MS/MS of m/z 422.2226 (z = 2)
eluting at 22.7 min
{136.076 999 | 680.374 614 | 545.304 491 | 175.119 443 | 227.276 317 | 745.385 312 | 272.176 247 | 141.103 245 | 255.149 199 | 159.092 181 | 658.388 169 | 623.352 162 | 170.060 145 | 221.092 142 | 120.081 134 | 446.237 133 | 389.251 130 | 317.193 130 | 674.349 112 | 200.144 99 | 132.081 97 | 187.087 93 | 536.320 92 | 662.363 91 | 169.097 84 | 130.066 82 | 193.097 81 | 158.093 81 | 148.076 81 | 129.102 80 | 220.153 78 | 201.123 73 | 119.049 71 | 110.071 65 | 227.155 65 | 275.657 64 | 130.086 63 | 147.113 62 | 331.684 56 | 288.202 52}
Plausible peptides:
  YGSFTLR, probability 0.99
Modifications: none
Calculated mass: 842.4287 Da
Precursor mass error: +2.4 ppm
Share of listed intensity explained: 45%
Precursor neutral mass: 842.431 Da
Specificity: one end was not made by the enzyme
Identified fragments: 175.119 [y1], 288.202 [y2], 389.251 [y3], 536.320 [y4], 623.352 [y5], 680.374 [y6], 221.092 [b2], 158.093 [y1-17], 662.363 [y6-18], 331.684 [y6-18^2+], 193.097 [a2], 120.081 [imm(F)], 136.076 [imm(Y)]

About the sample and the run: The proteins underwent trypsin digestion. Fragmentation technique: HCD.